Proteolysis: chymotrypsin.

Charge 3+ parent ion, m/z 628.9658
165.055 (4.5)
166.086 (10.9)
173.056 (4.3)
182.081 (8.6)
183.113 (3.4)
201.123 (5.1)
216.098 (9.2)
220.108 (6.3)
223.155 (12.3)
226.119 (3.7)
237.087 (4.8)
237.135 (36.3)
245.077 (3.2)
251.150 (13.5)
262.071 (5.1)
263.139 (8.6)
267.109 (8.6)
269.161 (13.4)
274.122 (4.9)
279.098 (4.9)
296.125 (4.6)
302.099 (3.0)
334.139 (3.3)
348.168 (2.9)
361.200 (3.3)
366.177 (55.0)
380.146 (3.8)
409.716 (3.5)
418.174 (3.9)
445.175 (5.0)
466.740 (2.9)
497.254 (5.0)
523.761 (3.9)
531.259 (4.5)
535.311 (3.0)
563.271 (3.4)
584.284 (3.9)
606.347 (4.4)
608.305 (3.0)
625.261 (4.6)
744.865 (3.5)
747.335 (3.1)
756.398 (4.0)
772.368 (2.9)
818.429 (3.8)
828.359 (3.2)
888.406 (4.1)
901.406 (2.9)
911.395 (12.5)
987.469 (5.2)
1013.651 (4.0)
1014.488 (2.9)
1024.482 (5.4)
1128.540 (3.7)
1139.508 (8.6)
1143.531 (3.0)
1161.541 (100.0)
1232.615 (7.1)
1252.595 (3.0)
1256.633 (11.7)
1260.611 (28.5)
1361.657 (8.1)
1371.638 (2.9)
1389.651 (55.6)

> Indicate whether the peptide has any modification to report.
None to report.

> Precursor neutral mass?
1883.876 Da = 3 × (m/z − 1.00728).

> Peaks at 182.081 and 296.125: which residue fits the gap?
The residue matching the gap of 114.044 is asparagine (N), residue mass 114.043.

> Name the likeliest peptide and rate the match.
HIQRAPDNGGDVEVTNY, near certain

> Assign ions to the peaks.
y1 182.08
y2 296.13
b2 251.15
b4 535.31
b5 606.35
b7 818.43
b7^2 409.72
b8^2 466.74
b10^2 523.76
b11 1161.54
b12 1260.61
b13 1389.65
b14^2 744.87
y2-NH3 279.10
y3-NH3 380.15
b3-H2O 361.20
b11-H2O 1143.53
b13-H2O 1371.64
a2 223.16
a12 1232.62
a13 1361.66
int(GD) 173.06
int(VT-H2O) 183.11
int(VT) 201.12
int(TN) 216.10

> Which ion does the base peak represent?
m/z 1161.541 is assigned as b11, that is, the first 11 residues (HIQRAPDNGGD), charge 1+.